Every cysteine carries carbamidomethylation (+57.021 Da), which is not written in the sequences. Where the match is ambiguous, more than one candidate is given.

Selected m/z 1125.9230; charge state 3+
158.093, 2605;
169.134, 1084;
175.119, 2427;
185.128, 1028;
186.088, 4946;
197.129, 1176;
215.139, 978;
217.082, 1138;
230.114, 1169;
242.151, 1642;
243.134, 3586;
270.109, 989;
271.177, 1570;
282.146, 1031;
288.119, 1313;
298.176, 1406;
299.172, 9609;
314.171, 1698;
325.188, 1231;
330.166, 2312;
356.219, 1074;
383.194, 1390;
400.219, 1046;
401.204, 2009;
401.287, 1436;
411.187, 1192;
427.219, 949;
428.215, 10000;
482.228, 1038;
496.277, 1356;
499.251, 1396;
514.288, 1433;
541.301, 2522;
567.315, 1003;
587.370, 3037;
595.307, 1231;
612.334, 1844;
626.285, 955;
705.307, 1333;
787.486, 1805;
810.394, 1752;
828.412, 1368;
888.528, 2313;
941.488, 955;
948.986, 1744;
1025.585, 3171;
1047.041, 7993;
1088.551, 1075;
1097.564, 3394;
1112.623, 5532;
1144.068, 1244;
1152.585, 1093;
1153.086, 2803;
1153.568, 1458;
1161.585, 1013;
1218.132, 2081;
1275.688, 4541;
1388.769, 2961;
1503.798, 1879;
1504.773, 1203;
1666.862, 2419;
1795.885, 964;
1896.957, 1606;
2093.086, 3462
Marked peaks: 175.119 is y1+, 401.287 is y3+, 587.370 is y4+, 787.486 is y6+, 888.528 is y7+, 1025.585 is y8+, 1112.623 is y9+, 1275.688 is y10+, 1388.769 is y11+, 1503.798 is y12+, 1666.862 is y13+, 1795.885 is y14+, 1896.957 is y15+, 948.986 is y15++, 2093.086 is y17+, 1047.041 is y17++, 1097.564 is y18++, 1161.585 is y19++, 1218.132 is y20++, 186.088 is b2+, 299.172 is b3+, 428.215 is b4+, 541.301 is b5+, 612.334 is b6+, 828.412 is b8+, 941.488 is b9+, 1088.551 is y18-H2O++, 1152.585 is y19-H2O++, 1153.086 is y19-NH3++, 282.146 is b3-NH3+, 411.187 is b4-NH3+, 595.307 is b6-NH3+, 810.394 is b8-H2O+, 158.093 is a2+, 271.177 is a3+, 400.219 is a4+, 169.134 is internal PV-CO, 185.128 is internal AL, 197.129 is internal PV, 215.139 is internal LE-CO, 217.082 is internal SE, 230.114 is internal QT, 242.151 is internal LQ, 243.134 is internal LE, 270.109 is internal ASE-H2O, 288.119 is internal ASE, 298.176 is internal TPV, 314.171 is internal ALE, 330.166 is internal SEI, 356.219 is internal LEI, 401.204 is internal EIAS, 427.219 is internal PVTE, 705.307 is internal PVTEYD
Top candidate: NALEIASEILQTPVTEYDLYSHTSIWLLR
Reliability: 99%
PTMs: none
Calculated mass: 3374.7398 Da
Precursor mass error: +2.2 ppm
Explained intensity: 90%
Organism: Homo sapiens
Precursor neutral mass: 3374.747 Da

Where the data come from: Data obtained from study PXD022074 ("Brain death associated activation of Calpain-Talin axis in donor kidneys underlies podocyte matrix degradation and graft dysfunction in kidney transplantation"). The sample was obtained from Homo sapiens. Sample details: run type: fraction series; material: kidney cortex biopsy, pooled; fraction: gel slice 13. Peptides were generated by digestion with trypsin. Instrument for these spectra: Q Exactive HF.